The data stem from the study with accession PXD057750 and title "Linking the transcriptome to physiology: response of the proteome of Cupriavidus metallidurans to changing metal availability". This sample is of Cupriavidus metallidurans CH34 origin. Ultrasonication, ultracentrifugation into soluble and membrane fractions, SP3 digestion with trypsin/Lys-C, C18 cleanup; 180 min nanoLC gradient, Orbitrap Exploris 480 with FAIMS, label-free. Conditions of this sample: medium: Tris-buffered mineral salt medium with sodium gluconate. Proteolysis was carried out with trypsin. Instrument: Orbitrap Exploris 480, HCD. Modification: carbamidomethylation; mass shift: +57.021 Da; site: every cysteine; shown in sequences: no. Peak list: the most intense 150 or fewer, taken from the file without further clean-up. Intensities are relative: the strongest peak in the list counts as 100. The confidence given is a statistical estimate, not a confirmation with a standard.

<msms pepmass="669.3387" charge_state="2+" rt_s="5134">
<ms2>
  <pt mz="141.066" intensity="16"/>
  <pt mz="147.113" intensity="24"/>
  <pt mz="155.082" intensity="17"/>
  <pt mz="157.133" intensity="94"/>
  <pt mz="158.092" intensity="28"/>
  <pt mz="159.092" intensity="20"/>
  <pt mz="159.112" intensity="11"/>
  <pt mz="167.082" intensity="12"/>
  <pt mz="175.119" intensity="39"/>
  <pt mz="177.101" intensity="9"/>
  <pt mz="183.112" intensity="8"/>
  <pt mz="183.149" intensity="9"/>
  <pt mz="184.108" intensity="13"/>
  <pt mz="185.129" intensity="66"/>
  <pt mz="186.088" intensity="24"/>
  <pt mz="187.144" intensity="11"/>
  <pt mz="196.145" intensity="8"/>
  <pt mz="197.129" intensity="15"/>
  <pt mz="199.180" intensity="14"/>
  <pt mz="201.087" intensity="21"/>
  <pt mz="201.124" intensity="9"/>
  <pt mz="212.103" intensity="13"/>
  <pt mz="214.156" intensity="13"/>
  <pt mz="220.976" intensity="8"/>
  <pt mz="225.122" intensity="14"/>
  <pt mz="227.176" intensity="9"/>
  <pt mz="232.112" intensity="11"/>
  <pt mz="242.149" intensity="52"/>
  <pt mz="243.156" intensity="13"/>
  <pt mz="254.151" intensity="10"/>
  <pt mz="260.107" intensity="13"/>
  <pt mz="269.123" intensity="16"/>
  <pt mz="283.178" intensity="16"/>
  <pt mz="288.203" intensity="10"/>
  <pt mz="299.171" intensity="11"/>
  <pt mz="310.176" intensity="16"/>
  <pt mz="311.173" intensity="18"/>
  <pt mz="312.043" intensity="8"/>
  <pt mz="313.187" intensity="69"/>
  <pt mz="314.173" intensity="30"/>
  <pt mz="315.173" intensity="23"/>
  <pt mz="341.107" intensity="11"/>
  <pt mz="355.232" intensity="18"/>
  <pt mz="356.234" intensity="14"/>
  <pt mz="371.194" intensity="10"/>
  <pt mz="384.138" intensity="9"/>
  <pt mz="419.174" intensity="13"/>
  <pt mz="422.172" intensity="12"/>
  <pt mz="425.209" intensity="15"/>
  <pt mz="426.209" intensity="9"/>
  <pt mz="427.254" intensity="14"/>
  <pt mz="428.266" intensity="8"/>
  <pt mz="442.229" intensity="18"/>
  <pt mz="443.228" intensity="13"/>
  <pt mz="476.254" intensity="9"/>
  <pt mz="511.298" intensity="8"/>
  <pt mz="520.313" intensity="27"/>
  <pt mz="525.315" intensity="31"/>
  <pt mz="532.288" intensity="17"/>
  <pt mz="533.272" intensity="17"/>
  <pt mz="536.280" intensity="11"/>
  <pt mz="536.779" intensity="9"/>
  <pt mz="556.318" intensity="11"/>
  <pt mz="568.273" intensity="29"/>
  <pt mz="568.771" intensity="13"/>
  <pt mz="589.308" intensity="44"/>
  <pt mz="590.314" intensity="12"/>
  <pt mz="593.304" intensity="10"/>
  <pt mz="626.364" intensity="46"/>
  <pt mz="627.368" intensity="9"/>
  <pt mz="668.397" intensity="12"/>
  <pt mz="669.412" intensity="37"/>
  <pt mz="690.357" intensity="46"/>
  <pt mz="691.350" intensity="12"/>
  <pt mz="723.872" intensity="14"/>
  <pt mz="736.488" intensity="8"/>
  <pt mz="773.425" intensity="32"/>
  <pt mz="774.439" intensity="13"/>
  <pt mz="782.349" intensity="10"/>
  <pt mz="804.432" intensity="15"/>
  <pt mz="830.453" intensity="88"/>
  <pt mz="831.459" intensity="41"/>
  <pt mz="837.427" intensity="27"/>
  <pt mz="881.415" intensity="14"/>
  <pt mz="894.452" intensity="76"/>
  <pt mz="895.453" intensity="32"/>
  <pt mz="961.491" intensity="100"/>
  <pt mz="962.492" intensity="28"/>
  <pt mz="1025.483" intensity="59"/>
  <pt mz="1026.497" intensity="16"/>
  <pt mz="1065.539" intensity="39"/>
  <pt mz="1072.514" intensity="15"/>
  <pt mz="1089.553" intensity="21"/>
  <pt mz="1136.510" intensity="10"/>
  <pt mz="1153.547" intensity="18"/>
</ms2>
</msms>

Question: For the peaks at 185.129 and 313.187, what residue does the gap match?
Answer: The distance between the peaks is 128.058, which fits the residue mass of glutamine (Q), 128.059.

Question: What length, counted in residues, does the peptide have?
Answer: 12 amino acid residues.

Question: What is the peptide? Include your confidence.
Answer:
1) ALQMGFTGPM(+15.99)LR (confidence 99%)

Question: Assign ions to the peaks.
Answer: 157.133 is a2; 158.092 is y1-NH3; 175.119 is y1; 185.129 is b2; 288.203 is y2; 313.187 is b3; 525.315 is y5-CH4SO; 532.288 is y4; 568.273 is y10-H2O++; 568.771 is y10-H2O++ isotope; 589.308 is y5; 590.314 is y5 isotope; 626.364 is y6-CH4SO; 627.368 is y6-CH4SO isotope; 690.357 is y6; 773.425 is y7-CH4SO; 830.453 is y8-CH4SO; 831.459 is y8-CH4SO isotope; 837.427 is y7; 894.452 is y8; 895.453 is y8 isotope; 961.491 is y9-CH4SO; 962.492 is y9-CH4SO isotope; 1025.483 is y9; 1089.553 is y10-CH4SO; 1136.510 is y10-NH3; 1153.547 is y10

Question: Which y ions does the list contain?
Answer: y1, y2, y4, y5, y6, y7, y8, y9 and y10.

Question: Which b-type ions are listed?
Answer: b2 and b3.

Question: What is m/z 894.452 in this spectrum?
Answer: m/z 894.452 is y8: the last 8 residues (GFTGPMLR), charge 1+.